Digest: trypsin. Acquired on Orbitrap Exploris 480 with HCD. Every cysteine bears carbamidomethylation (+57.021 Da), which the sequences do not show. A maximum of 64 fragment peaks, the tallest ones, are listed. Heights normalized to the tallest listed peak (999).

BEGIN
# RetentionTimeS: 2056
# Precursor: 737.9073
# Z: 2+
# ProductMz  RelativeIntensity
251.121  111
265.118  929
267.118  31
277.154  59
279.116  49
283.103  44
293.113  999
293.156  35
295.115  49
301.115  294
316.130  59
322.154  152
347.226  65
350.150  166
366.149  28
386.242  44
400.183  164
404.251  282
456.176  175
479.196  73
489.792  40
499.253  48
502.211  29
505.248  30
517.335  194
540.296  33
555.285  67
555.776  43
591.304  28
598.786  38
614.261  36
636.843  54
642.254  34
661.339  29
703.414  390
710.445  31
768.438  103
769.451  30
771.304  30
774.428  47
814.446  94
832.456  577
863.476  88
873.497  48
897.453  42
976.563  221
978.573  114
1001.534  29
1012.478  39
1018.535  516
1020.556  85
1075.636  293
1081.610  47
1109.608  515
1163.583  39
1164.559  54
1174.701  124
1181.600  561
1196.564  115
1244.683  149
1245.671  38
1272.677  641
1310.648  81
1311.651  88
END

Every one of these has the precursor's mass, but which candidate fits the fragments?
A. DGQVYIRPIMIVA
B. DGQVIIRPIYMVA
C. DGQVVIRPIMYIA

Option C, DGQVVIRPIMYIA. Match counts for b and y ions: 4 for A, 4 for B and 13 for C.

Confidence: 99%
Assigned peaks: 283.103 b3-H2O | 301.115 b3 | 400.183 b4 | 489.792 b9++ | 499.253 b5 | 505.248 internal PIMY | 636.843 b11++ | 768.438 b7 | 863.476 y7 | 976.563 y8 | 978.573 b9 | 1075.636 y9 | 1109.608 b10 | 1174.701 y10 | 1244.683 a11 | 1272.677 b11